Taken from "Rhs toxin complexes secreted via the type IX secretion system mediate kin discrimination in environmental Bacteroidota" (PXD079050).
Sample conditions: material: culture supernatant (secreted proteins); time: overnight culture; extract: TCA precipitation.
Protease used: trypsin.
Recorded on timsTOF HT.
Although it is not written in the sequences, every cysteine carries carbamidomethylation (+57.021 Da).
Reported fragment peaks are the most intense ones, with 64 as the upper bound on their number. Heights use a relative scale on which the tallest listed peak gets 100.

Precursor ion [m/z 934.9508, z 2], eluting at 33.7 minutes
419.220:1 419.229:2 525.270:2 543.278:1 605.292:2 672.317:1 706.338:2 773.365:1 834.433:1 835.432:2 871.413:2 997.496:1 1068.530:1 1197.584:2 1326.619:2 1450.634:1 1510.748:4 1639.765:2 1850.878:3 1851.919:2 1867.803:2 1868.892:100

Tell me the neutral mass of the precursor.
1867.887 Da, where the mass equals 2 times (m/z − 1.00728).

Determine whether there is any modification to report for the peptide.
No, none to report.

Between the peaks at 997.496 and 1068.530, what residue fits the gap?
Gap of 71.034 observed, consistent with residue mass 71.037 for alanine (A).

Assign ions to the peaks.
1868.892 (parent), 1510.748 (y14), 706.338 (y7), 1639.765 (y15), 419.229 (y4), 1326.619 (y12), 525.270 (b6-H2O), 1197.584 (y11), 605.292 (y6), 834.433 (y8), 997.496 (y9), 543.278 (b6), 1068.530 (y10), 672.317 (b7)

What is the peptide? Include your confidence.
1) GATEALEEAYKTADGSQK, 0.99

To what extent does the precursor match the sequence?
The calculated m/z comes out at 934.9473, for an error of +3.8 ppm.

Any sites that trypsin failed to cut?
1, after K11.

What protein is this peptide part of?
Outer membrane protein assembly factor BamD (bamD, A0A3M7TGE9), residues 160 to 177.

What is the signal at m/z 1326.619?
The ion observed at m/z 1326.619 is y12. It represents the last 12 residues (EEAYKTADGSQK), charge 1+.